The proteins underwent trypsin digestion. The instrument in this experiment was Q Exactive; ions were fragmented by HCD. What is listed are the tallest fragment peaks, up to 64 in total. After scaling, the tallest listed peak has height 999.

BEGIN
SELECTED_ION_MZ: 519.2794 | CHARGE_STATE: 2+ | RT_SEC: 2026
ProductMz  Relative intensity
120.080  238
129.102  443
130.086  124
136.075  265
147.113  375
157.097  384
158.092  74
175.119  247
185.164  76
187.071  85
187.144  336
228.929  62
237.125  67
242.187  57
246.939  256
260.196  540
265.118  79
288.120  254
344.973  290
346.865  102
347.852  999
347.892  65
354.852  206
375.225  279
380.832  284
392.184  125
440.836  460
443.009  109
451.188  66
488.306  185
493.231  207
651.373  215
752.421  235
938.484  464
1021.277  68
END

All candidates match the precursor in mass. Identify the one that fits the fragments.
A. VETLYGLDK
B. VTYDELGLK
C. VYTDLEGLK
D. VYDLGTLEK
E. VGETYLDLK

Pick E, VGETYLDLK. Count the b and y ions that match: 3 for A, 3 for B, 3 for C, 2 for D and 8 for E.

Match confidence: 99%
Peak annotations:
mz,ion
260.196,y2+
938.484,y8+
129.102,a2+
157.097,b2+
147.113,y1+
375.225,y3+
136.075,imm(Y)
288.120,internal-GET
752.421,y6+
651.373,y5+
493.231,internal-TYLD
488.306,y4+
392.184,internal-YLD
130.086,y1-NH3+
187.071,internal-GE
265.118,internal-TY
237.125,internal-TY-CO
242.187,y2-H2O+